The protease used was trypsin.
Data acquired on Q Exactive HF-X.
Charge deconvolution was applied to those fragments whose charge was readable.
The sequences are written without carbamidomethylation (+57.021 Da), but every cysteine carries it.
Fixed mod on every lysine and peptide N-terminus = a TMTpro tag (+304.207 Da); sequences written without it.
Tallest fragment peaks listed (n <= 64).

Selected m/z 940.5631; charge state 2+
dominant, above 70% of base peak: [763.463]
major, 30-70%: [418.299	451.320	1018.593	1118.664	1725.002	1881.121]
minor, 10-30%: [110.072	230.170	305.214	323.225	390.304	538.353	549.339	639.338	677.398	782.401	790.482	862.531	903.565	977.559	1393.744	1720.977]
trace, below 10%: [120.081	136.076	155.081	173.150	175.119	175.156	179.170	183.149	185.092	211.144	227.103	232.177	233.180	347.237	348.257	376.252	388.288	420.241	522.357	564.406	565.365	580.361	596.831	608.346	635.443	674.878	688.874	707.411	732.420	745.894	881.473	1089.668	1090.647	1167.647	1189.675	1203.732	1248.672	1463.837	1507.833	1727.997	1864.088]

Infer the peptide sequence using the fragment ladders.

Given a precursor m/z of 940.5631 and a charge of 2+, the neutral mass equals 1879.112 Da.

y ladder from the C-terminus, baseline water + proton = 19.018:
y1 451.320: +432.302 = K(+304.21)
y2 538.353: +87.033 = S
y4 763.463: +225.110 = a gap that may be P + Q (this step gives no order)
y5 862.531: +99.068 = V
y6 977.559: +115.028 = D
y7 1090.647: +113.088 = L/I
y8 1203.732: +113.085 = L/I
Difference between MH+ and the last y ion: 676.39 = a gap of unknown composition

b ions: N-terminus first, starting mass one proton (1.007):
b1 418.299: +417.292 = L/I with the terminal +304.21
b2 549.339: +131.040 = M
b3 677.398: +128.059 = Q
b4 790.482: +113.084 = L/I
b5 903.565: +113.083 = L/I
b6 1018.593: +115.028 = D

From these steps alone: LMQLLDV<225.110>SK. L stands for leucine or isoleucine, which have the same mass.

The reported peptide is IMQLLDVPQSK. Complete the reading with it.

Gap 225.110 -> PQ (225.111)
Whole peptide: calculated 1879.110 Da, measured 1879.112.

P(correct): 99%
Peaks accounted for:
- 305.21: intact tag
- 390.30: a1+
- 418.30: b1+
- 451.32: y1+
- 538.35: y2+
- 549.34: b2+
- 677.40: b3+
- 763.46: y4+
- 790.48: b4+
- 862.53: y5+
- 903.57: b5+
- 977.56: y6+
- 1018.59: b6+
- 1090.65: y7+
- 1203.73: y8+